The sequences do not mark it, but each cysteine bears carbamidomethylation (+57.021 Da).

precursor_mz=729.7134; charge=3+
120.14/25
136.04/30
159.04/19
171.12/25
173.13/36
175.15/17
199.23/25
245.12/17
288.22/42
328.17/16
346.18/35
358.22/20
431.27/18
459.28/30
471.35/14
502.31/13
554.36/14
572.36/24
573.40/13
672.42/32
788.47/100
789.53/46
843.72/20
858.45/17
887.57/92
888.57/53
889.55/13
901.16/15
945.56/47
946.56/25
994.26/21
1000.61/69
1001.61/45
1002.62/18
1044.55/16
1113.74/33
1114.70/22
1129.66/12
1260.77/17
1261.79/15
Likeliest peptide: VVAGQPLADEYVSENLDLVR
Match confidence: fairly high, 90%
Calculated mass: 2186.1219 Da
Bond coverage: 7 of 19
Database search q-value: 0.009
Source protein: C-1-tetrahydrofolate synthase, cytoplasmic (A0A913XLH5)
Protein positions: 715-734
Neutral mass: 2186.118 Da
Ion assignments:
Imm-Y 136.04
a2 171.12
y1 175.15
b2 199.23
y4 502.31
b11++ 572.36
b16++ 843.72
y7 858.45
b17++ 901.16
y8 945.56
y8 isotope 946.56
y9 or y19++ 1044.55

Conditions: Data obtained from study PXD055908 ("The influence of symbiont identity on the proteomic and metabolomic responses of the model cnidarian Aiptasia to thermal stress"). Organism: Exaiptasia diaphana. Conditions of this sample: material: host tissue fraction (symbionts removed). Proteolysis was carried out with trypsin. Spectra were acquired by HCD fragmentation; the instrument was Orbitrap Fusion Lumos. Low-resolution MS/MS; allow 0.5 m/z on fragment masses.